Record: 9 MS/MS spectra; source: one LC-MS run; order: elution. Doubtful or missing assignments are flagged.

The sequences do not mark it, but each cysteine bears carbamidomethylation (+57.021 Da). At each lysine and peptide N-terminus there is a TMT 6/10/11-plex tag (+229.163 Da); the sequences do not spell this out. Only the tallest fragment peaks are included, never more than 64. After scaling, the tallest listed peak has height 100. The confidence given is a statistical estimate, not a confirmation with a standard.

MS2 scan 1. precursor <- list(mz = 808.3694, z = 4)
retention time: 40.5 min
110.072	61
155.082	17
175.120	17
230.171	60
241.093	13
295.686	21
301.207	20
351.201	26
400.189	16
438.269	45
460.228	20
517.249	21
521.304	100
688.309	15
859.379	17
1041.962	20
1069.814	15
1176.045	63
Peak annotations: {"y1 +R": 175.120, "y6": 460.228, "y7 +G": 517.249, "y10 +GGG": 688.309, "y13 +GGG": 859.379, "b1 +A": 301.207, "b2 +H": 438.269, "b3-98": 521.304, "b5-18^2+": 400.189, "internal-PG": 155.082, "H immonium": 110.072, "cleaved tag": 230.171}
Peptide candidates:
- AHT(ph)PTPGIYM(ox)GRPTHSGGGGGGGGGGGGGGGGGGR - 50%
- AHTPT(ph)PGIYM(ox)GRPTHSGGGGGGGGGGGGGGGGGGR - 5%

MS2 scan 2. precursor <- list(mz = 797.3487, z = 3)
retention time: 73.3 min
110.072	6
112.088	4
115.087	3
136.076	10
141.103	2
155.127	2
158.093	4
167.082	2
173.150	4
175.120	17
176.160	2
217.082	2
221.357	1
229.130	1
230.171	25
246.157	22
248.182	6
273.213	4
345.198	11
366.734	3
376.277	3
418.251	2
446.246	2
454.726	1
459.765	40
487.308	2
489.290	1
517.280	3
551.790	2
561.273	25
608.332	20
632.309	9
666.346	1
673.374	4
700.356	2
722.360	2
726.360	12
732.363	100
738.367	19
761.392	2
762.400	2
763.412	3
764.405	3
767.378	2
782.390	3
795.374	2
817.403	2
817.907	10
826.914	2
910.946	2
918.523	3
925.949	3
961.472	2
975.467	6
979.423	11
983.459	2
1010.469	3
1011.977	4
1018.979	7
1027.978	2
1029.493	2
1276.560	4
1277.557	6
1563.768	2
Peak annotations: {"y1 +R": 175.120, "y2 +A": 246.157, "y4^2+ +KE": 366.734, "y6 +GE": 918.523, "y6^2+": 459.765, "y7^2+ +D": 517.280, "b1 +D": 345.198, "b2 +T": 446.246, "b3 +D": 561.273, "b4 +A": 632.309, "b5 +Y": 795.374, "y1-17": 158.093, "y2-17": 229.130, "y8-98^2+": 551.790, "y9-98^2+": 608.332, "b7-98": 979.423, "a2": 418.251, "a5": 767.378, "internal-GEKE": 673.374, "R-17 immonium": 112.088, "Y immonium": 136.076, "cleaved tag": 230.171}
Peptide candidates:
- DTDAYS(ph)DLS(ph)DGEKEAR - 99%
Precursor mass error: +4.7 ppm; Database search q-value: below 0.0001; From protein: Protein FAM131B (Fam131b, Q3TY60); Protein's organism: Mus musculus

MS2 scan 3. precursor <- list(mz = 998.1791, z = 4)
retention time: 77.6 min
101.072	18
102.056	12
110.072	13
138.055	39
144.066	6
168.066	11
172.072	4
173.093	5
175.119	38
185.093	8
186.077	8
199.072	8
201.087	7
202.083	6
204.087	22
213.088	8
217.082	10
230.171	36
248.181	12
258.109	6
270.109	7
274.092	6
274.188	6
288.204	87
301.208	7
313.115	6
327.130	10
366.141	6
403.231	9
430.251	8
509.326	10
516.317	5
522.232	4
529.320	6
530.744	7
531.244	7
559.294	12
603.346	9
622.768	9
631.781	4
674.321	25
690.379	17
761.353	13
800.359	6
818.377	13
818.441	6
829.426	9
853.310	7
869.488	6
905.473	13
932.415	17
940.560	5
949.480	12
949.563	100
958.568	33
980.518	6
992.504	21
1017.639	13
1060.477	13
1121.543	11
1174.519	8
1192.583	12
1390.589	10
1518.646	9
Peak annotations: {"y1 +R": 175.119, "y2 +L": 288.204, "y3 +D": 403.231, "y4 +L": 516.317, "y5 +S": 603.346, "y6 +S": 690.379, "y7 +Q": 818.441, "y8 +S": 905.473, "y9 +S": 992.504, "y10 +E": 1121.543, "y11 +A": 1192.583, "b1 +A": 301.208, "b2 +E": 430.251, "b3 +E": 559.294, "b4 +D": 674.321, "b5 +S": 761.353, "b6 +G": 818.377, "b7 +N": 932.415, "b8 +Q": 1060.477, "b9 +N": 1174.519, "b11 +SE": 1390.589, "b12 +Q": 1518.646, "b6-18": 800.359, "internal-GN": 172.072, "internal-EA-28": 173.093, "internal-PD-28": 185.093, "internal-SE-18": 199.072, "internal-EA": 201.087, "internal-NS": 202.083, "internal-PD": 213.088, "internal-SE": 217.082, "internal-EQ": 258.109, "internal-PDG": 270.109, "internal-PDGG": 327.130, "Q immonium": 101.072, "E immonium": 102.056, "cleaved tag": 230.171}
Peptide candidates:
- AEEDSGNQNSEQIPDGGGGGGGGSDS(ph)EAESSQSSLDLR - 50%
- AEEDSGNQNSEQIPDGGGGGGGGS(ph)DSEAESSQSSLDLR - 50%
From protein: E3 ubiquitin-protein ligase HECW1 (Hecw1, Q8K4P8); Protein's organism: Mus musculus

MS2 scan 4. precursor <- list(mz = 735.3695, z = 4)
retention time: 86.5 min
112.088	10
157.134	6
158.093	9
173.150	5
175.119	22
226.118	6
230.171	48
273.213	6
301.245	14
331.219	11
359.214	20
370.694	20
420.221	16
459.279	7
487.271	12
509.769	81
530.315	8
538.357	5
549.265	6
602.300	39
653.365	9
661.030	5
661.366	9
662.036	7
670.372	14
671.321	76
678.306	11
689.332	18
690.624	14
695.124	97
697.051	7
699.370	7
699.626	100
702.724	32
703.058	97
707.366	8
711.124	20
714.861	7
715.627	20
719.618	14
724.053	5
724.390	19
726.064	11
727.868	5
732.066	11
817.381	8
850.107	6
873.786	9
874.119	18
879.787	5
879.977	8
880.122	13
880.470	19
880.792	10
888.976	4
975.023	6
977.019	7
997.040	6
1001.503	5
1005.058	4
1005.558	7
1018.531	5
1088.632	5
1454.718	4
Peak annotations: {"y1 +R": 175.119, "y4 +TGS": 420.221, "y5 +E": 549.265, "y6 +E": 678.306, "y9 +AIR": 1018.531, "y9^2+": 509.769, "y18^3+": 724.053, "b1 +E": 359.214, "b2 +Q": 487.271, "b3 +D": 602.300, "y1-17": 158.093, "y7-17": 817.381, "y9-17": 1001.503, "y14-17": 1454.718, "y14-17^2+": 727.868, "b4-98": 671.321, "a1": 331.219, "a2": 459.279, "internal-PGA": 226.118, "R-17 immonium": 112.088, "cleaved tag": 230.171}
Peptide candidates:
- EQDS(ph)PPM(ox)KPGALDAIREETGSR - 90%
Precursor mass error: +6.1 ppm; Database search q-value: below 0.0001; From protein: Reticulon-1 (Rtn1, Q8K0T0); Protein's organism: Mus musculus

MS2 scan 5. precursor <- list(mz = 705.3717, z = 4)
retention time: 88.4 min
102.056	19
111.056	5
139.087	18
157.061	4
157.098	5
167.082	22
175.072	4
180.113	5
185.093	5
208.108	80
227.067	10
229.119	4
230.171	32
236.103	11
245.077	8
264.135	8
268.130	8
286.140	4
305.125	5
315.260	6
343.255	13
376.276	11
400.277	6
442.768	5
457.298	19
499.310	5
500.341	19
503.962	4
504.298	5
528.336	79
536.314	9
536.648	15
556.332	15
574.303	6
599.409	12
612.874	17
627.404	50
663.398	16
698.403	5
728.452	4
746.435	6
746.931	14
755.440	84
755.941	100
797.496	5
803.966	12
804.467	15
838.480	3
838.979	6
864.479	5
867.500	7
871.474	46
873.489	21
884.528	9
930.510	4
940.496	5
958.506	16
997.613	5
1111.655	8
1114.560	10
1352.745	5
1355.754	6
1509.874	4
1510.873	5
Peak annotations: {"y1 +K": 376.276, "y5": 797.496, "y6 +S": 884.528, "y6^2+": 442.768, "y7 +L": 997.613, "y7^2+": 499.310, "y8 +N": 1111.655, "y8^2+": 556.332, "y9^2+ +L": 612.874, "y10^2+ +T": 663.398, "y12 +PS": 1509.874, "y12^2+": 755.440, "y12^3+": 503.962, "y13^2+ +P": 803.966, "y13^3+": 536.314, "b1 +L": 343.255, "b2 +G": 400.277, "b3 +G": 457.298, "b4 +A": 528.336, "b5 +V": 627.404, "b7 +ED": 871.474, "b8 +S": 958.506, "y6-17": 867.500, "y11-17^2+": 698.403, "y12-18^2+": 746.435, "y12-17^2+": 746.931, "y14-98^2+": 838.480, "b8-18": 940.496, "b10-98": 1114.560, "a1": 315.260, "a4": 500.341, "a5": 599.409, "a8": 930.510, "internal-SS-18": 157.061, "internal-PS-28": 157.098, "internal-PS-18": 167.082, "internal-SS": 175.072, "internal-PS": 185.093, "internal-ED-18": 227.067, "internal-VE": 229.119, "internal-ED": 245.077, "internal-PST-18": 268.130, "internal-PST": 286.140, "E immonium": 102.056, "cleaved tag": 230.171, "y12^3+ M+1": 504.298, "y13^3+ M+1": 536.648, "y12^2+ M+1": 755.941, "y13^2+ M+1": 804.467, "y14-98^2+ M+1": 838.979, "y12 M+1": 1510.873}
Peptide candidates:
- LGGAVEDSSS(ph)PPSTLNLSGAHRK - 90%
- LGGAVEDSS(ph)SPPSTLNLSGAHRK - 5%
Precursor mass error: +5.3 ppm; From protein: Caytaxin (Atcay, Q8BHE3); Protein's organism: Mus musculus

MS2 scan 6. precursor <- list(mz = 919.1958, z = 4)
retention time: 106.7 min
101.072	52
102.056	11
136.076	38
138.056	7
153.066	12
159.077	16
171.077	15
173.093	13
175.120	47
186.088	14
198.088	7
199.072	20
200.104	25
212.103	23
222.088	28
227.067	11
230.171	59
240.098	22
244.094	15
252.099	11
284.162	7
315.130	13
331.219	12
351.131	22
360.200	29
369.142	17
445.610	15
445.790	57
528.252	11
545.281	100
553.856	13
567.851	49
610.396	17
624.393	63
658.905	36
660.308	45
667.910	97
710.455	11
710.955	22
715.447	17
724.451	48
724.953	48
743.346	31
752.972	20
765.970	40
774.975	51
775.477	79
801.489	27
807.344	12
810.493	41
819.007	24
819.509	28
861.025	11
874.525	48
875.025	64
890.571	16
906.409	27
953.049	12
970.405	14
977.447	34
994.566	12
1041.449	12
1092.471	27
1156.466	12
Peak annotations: {"y1 +R": 175.120, "y3 +GQ": 360.200, "y5 +GQ": 545.281, "y6 +D": 660.308, "y7 +M(ox)": 807.344, "y8 +Y": 970.405, "y9 +A": 1041.449, "y10 +D": 1156.466, "b1 +T": 331.219, "b4 +TTK": 890.571, "b4^2+": 445.790, "b6^2+ +PF": 567.851, "b7^2+ +I": 624.393, "b8^2+ +S": 667.910, "b9^2+ +I": 724.451, "b10^2+ +T": 774.975, "b11^2+ +A": 810.493, "b12^2+ +Q": 874.525, "y5-17": 528.252, "y7-64": 743.346, "y8-64": 906.409, "y9-64": 977.447, "y10-64": 1092.471, "b8-18^2+": 658.905, "b9-18^2+": 715.447, "b10-18^2+": 765.970, "b11-18^2+": 801.489, "b14-17^2+": 953.049, "internal-TA": 173.093, "internal-GQ": 186.088, "internal-AQ": 200.104, "internal-QD": 244.094, "internal-AQD": 315.130, "Q immonium": 101.072, "E immonium": 102.056, "Y immonium": 136.076, "cleaved tag": 230.171, "b9^2+ M+1": 724.953, "b10^2+ M+1": 775.477, "b12^2+ M+1": 875.025}
Peptide candidates:
- TTTKPFISITAQSSTES(ph)AQDAYM(ox)DGQGQR - 35%
- TTTKPFISITAQSST(ph)ESAQDAYM(ox)DGQGQR - 25%
- TTTKPFISITAQSS(ph)TESAQDAYM(ox)DGQGQR - 20%
- TTTKPFISITAQS(ph)STESAQDAYM(ox)DGQGQR - 15%
From protein: Disks large-associated protein 1 (Dlgap1, Q9D415); Protein's organism: Mus musculus

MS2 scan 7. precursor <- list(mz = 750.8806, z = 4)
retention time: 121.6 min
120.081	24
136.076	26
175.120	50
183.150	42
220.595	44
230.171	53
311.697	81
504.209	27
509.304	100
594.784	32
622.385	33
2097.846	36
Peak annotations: {"y1 +R": 175.120, "b3 +AAH": 509.304, "b4 +L": 622.385, "b4^2+": 311.697, "cleaved tag": 230.171}
Peptide candidates:
- AAHLPLLT(ph)IEPPSDSSVDLSDRSDR - 20%
- AAHLPLLTIEPPS(ph)DSSVDLSDRSDR - 10%
- AAHLPLLTIEPPSDS(ph)SVDLSDRSDR - 10%
- AAHLPLLTIEPPSDSS(ph)VDLSDRSDR - 5%

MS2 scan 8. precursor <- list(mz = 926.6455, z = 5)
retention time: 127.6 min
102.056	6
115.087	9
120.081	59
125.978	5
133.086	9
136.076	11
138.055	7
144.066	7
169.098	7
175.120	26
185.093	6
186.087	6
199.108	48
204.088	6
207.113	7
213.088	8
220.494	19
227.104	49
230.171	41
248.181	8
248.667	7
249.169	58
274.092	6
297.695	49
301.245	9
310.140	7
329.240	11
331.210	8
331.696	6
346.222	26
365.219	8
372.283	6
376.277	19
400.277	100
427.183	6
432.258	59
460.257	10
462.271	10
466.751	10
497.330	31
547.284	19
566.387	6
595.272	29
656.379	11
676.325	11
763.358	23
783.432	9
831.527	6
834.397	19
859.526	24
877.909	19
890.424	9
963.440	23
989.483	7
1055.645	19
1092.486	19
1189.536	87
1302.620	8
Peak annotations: {"y1 +R": 175.120, "y3 +GV": 331.210, "y4 +T": 432.258, "y5 +D": 547.284, "y6 +E": 676.325, "y7 +S": 763.358, "y8 +A": 834.397, "y9 +E": 963.440, "y10 +E": 1092.486, "y11 +P": 1189.536, "y11^2+": 595.272, "y12 +L": 1302.620, "b1 +V": 329.240, "b2 +A": 400.277, "b3 +P": 497.330, "b7": 859.526, "b9-98": 1055.645, "a1": 301.245, "a2": 372.283, "a7": 831.527, "internal-AP": 169.098, "internal-PD-28": 185.093, "internal-PE-28": 199.108, "internal-PD": 213.088, "internal-PE": 227.104, "internal-PEEA": 427.183, "internal-PPPPA": 460.257, "E immonium": 102.056, "F immonium": 120.081, "cleaved tag": 230.171}
Peptide candidates:
- VAPPPPALT(ph)PDSQTVDSSCKT(ph)PEVSFLPEEASEDTGVR - 25%
- VAPPPPALT(ph)PDSQTVDSSCKTPEVS(ph)FLPEEASEDTGVR - 15%
- VAPPPPALT(ph)PDS(ph)QTVDSSCKTPEVSFLPEEASEDTGVR - 10%
- VAPPPPALT(ph)PDSQTVDS(ph)SCKTPEVSFLPEEASEDTGVR - 10%

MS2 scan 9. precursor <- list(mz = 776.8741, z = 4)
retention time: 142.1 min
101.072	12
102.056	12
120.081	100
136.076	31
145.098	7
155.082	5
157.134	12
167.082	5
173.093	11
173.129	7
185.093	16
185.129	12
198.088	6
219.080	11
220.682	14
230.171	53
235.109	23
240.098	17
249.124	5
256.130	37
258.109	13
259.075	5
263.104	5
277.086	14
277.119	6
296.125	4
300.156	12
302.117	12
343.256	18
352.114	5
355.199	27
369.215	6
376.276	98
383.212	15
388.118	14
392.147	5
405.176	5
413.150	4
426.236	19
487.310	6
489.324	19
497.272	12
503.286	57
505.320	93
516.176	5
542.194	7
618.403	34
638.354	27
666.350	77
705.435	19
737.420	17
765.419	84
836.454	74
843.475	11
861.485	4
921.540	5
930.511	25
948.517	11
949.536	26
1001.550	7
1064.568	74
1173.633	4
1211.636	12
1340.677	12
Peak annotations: {"y1 +K": 376.276, "y2 +E": 505.320, "y3 +L": 618.403, "y4 +S": 705.435, "b1 +L": 343.256, "b2 +C": 503.286, "b3 +Y": 666.350, "b4 +V": 765.419, "b5 +A": 836.454, "b6 +L": 949.536, "b7 +D": 1064.568, "b8 +F": 1211.636, "b9 +E": 1340.677, "y2-18": 487.310, "y6-98": 861.485, "y7-98": 948.517, "a3": 638.354, "a4": 737.420, "a6": 921.540, "internal-AT-28": 145.098, "internal-AT-18": 155.082, "internal-AL-28": 157.134, "internal-AT": 173.093, "internal-AL": 185.129, "internal-M(ox)A": 219.080, "internal-DF-28": 235.109, "internal-EQ-18": 240.098, "internal-FE-28": 249.124, "internal-EQ": 258.109, "internal-EM(ox)-18": 259.075, "internal-DF": 263.104, "internal-EM(ox)": 277.086, "internal-FE": 277.119, "internal-ALD": 300.156, "internal-DFE": 392.147, "internal-FEQ": 405.176, "Q immonium": 101.072, "E immonium": 102.056, "F immonium": 120.081, "Y immonium": 136.076, "cleaved tag": 230.171}
Peptide candidates:
- LCYVALDFEQEM(ox)ATAASS(ph)SSLEK - 45%
- LCYVALDFEQEM(ox)ATAASSS(ph)SLEK - 35%
- LCYVALDFEQEM(ox)ATAAS(ph)SSSLEK - 10%

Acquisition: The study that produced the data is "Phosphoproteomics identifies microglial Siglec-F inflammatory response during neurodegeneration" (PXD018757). Sample organism: Mus musculus. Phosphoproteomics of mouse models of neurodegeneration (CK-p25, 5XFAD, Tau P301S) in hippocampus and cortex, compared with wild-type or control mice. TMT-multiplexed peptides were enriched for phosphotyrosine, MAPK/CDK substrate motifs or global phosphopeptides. The sample: method: TMT labelled, phosphopeptide enrichment, LC-MS/MS. The proteins underwent trypsin digestion. Dissociation method: HCD.